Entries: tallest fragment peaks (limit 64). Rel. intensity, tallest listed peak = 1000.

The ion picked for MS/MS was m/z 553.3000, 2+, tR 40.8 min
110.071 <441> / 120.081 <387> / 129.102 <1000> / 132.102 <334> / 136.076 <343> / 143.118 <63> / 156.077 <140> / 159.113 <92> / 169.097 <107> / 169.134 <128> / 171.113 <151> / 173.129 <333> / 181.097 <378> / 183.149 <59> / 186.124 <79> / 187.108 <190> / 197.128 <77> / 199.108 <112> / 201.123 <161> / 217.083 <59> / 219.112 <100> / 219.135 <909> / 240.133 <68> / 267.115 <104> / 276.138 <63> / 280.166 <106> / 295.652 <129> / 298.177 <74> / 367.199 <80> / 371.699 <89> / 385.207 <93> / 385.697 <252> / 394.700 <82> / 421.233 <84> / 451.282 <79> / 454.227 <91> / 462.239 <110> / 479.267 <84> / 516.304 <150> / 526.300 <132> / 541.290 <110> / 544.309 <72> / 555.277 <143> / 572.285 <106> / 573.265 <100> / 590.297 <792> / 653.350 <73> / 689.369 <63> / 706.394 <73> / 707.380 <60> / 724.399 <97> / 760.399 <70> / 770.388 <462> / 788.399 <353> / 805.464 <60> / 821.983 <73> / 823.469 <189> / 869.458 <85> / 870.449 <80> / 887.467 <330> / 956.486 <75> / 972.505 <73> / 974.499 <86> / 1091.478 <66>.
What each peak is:
132.102: y1
219.135: y2
516.304: y5
276.138: b2
462.239: b4
590.297: b5
295.652: b5++
788.399: b7
394.700: b7++
887.467: b8
974.499: b9
201.123: y2-H2O
526.300: b5-CH4SO
572.285: b5-H2O
724.399: b7-CH4SO
770.388: b7-H2O
385.697: b7-H2O++
823.469: b8-CH4SO
869.458: b8-H2O
956.486: b9-H2O
760.399: a7
159.113: int. SV-CO
169.097: int. SV-H2O
171.113: int. PT-CO
181.097: int. PT-H2O
187.108: int. SV
199.108: int. PT
280.166: int. PTV-H2O
298.177: int. PTV
385.207: int. PTVS
Matches:
  KM(ox)SVQPTVSL - confident, 99%
Modified residues: oxidation on M2; Calculated monoisotopic mass: 1104.5849 Da; Explained intensity: 56%; Cleavages seen: 6 of 9; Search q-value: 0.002; Protein: Nucleophosmin (NPM1, P06748); Protein positions: 80-89; Taxon: Homo sapiens; Measured neutral mass: 1104.585 Da; Residues whose order the peaks leave open: K1-M2, S3-V4, P6-T7

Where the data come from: Species in the dataset: Escherichia coli and Homo sapiens. Sample conditions: strain: A549; material: cells. No protease step here; the peptides were measured undigested. Acquired on Orbitrap Exploris 480 with HCD.